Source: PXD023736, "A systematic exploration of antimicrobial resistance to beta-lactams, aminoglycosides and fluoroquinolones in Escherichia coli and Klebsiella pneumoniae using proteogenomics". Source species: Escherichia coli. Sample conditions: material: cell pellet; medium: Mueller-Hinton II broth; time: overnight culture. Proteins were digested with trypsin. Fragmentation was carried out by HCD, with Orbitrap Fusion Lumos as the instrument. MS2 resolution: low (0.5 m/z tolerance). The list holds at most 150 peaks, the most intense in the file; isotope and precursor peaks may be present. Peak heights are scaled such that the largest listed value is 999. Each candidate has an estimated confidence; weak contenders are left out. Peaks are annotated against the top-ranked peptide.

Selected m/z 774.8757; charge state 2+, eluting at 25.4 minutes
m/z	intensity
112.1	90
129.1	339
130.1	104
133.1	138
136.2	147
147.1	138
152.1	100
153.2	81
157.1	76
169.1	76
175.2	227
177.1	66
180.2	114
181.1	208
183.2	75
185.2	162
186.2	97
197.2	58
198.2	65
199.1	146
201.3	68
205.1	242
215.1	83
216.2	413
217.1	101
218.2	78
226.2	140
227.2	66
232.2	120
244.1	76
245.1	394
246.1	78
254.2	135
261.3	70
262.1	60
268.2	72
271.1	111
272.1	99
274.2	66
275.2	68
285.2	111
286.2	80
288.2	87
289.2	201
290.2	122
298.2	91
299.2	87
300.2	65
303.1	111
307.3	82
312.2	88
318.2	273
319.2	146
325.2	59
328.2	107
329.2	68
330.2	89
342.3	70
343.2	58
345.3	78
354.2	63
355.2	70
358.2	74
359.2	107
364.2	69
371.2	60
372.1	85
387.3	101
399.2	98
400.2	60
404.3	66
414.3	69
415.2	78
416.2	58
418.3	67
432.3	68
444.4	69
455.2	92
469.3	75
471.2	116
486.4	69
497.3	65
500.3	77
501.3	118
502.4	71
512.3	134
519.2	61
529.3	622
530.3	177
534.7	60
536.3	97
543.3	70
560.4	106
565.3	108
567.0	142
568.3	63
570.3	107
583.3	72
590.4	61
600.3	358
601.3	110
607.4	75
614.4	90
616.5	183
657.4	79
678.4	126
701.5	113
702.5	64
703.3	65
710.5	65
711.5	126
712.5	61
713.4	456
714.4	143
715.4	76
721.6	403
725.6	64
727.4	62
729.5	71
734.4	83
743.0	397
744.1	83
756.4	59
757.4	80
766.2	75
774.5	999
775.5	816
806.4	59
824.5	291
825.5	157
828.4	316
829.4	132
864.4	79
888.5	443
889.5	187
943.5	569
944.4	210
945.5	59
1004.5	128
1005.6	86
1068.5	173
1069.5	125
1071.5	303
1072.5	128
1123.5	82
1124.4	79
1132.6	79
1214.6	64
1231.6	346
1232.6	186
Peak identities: y1+ +R (175.2), y2+ +G (232.2), y3+ +L (345.3), y4+ +S (432.3), y5+ +P (529.3), y6+ +A (600.3), y7+ +L (713.4), y8+ +D (828.4), y9+ +D (943.5), y10+ +K (1071.5), y11+ +C(cam) (1231.6), b2+ +M(ox)G (205.1), b3+ +I (318.2), y1-H2O+ (157.1), y2-NH3+ (215.1), y3-NH3+ (328.2), y4-H2O+ (414.3), y6-NH3+ (583.3), b6-H2O+ (703.3), a2+ (177.1), y5+ 13C (530.3), y6+ 13C (601.3), y7+ 13C (714.4), y8+ 13C (829.4), y9+ 13C (944.4), y10+ 13C (1072.5), y11+ 13C (1232.6)
Plausible peptides:
- M(ox)GIC(cam)KDDLAPSLGR, confident
Mods: oxidation on M1 and carbamidomethylation on C4 | Calculated monoisotopic mass: 1547.7436 Da | Mass error: -4.4 ppm | Explained intensity: 27% | Backbone bonds with an ion: 12 of 13 | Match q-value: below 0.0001 | Protein match: UDP-N-acetylmuramate--L-alanyl-gamma-D-glutamyl-meso-2,6-diaminoheptandioate ligase (mpl, P37773) | Taxon: Escherichia coli | Measured neutral mass: 1547.737 Da | Order not shown by the fragments: M1-G2